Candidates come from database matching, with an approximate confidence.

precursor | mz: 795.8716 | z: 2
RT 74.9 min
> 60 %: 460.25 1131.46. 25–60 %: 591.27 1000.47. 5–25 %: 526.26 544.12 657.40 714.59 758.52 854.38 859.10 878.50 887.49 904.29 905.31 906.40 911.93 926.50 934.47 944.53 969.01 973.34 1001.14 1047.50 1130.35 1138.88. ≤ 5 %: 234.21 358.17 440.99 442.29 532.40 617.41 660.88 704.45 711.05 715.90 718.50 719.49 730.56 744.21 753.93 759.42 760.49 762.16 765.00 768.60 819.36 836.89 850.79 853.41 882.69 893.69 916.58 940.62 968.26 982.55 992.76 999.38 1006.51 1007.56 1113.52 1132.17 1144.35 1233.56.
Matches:
- (fo)-ELSWLDDLMPESK (probable)
Modifications: formylation on the N-terminus
Calculated mass: 1589.7283 Da
Error: +0.2 ppm
Bonds covered: 9 of 12
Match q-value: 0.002
Neutral mass: 1589.729 Da
Residues the ladder does not order: E1-L2, P10-E11, S12-K13
Assigned peaks: {"y4": 460.25, "b9": 1131.46, "b8": 1000.47, "y5": 591.27, "y8": 934.47, "y9": 1047.50, "b4-H2O": 526.26, "b5": 657.40, "b7": 887.49, "y7": 819.36, "y11^2+": 660.88, "y10": 1233.56, "y4-H2O": 442.29, "b8-H2O": 982.55, "y2": 234.21, "b9-H2O": 1113.52, "y6": 704.45, "b3": 358.17}

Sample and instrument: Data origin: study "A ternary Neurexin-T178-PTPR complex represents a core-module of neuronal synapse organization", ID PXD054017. The study covers Mus musculus and Rattus norvegicus. Experimental condition: material: brain membrane fraction; treatment: affinity purification with anti-TAFA2; method: Orbitrap Elite, CID top10. Proteolysis was carried out with trypsin. Fragmentation was carried out by CID. Fragment masses are of low resolution, good to about 0.5 m/z.